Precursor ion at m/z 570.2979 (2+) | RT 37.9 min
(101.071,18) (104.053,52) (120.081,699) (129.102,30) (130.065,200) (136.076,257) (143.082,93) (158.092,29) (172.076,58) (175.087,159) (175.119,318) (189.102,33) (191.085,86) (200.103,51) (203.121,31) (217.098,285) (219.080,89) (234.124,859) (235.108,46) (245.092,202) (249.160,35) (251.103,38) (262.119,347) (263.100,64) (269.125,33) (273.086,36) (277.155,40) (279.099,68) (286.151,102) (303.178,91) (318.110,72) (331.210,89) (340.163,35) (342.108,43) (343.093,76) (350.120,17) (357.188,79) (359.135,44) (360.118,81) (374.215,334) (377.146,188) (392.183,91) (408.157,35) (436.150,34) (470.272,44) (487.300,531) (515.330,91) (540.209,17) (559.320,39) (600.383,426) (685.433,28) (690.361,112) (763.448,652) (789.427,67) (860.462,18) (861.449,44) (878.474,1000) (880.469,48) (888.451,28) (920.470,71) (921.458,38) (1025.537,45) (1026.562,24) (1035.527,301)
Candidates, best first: {"NFDYLLAQR": "99%"}
Modified residues: none
Molecular formula: C52H78N14O15
Theoretical neutral mass: 1138.5771 Da
Precursor mass error: +3.6 ppm
Precursor neutral mass: 1138.581 Da
Residues the ladder does not order: none
Matched peaks: 175.119 y1; 303.178 y2; 374.215 y3; 487.300 y4; 600.383 y5; 763.448 y6; 878.474 y7; 1025.537 y8; 262.119 b2; 377.146 b3; 540.209 b4; 158.092 y1-NH3; 286.151 y2-NH3; 357.188 y3-NH3; 470.272 y4-NH3; 860.462 y7-H2O; 861.449 y7-NH3; 245.092 b2-NH3; 359.135 b3-H2O; 360.118 b3-NH3; 234.124 a2; 200.103 int AQ; 249.160 int YL-CO; 251.103 int DY-CO; 277.155 int YL; 279.099 int DY; 392.183 int DYL; 101.071 immonium Q; 120.081 immonium F; 136.076 immonium Y

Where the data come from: The protease here was trypsin. Instrument of acquisition: Q Exactive.